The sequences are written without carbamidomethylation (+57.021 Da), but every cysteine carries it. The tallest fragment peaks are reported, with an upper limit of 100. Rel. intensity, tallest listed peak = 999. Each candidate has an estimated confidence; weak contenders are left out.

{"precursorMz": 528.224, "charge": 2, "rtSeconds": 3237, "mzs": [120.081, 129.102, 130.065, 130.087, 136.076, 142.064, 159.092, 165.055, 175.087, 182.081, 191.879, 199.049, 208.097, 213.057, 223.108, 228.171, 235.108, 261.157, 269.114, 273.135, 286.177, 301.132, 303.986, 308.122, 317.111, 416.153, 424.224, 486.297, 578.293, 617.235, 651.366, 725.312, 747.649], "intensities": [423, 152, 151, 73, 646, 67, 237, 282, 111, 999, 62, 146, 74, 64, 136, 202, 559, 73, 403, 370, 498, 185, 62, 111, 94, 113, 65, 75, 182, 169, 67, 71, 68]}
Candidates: {"NWDSNIGSY": "secure, 99%"}
Theoretical neutral mass: 1054.4356 Da | Intensity explained: 48% | Bonds covered: 5 of 8 | Protein match: DNA, SC102 (AO090102000079, Q2UB76) | Protein positions: 300-308 | Organism: Aspergillus oryzae | Observed mass: 1054.433 Da | Order not shown by the fragments: N1-W2, S4-N5, I6-G7
Marked peaks:
136.076,imm(Y)
159.092,imm(W)
182.081,y1
269.114,y2
273.135,a2
301.132,b2
308.122,y3-H2O
317.111,int. DSN
416.153,b3
617.235,b5

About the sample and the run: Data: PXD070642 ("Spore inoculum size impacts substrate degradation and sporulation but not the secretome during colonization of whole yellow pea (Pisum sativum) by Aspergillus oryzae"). The study covers Lathyrus oleraceus and Aspergillus oryzae RIB40. Proteins were proteolysed with trypsin. The mass spectrometer was Orbitrap Exploris 480.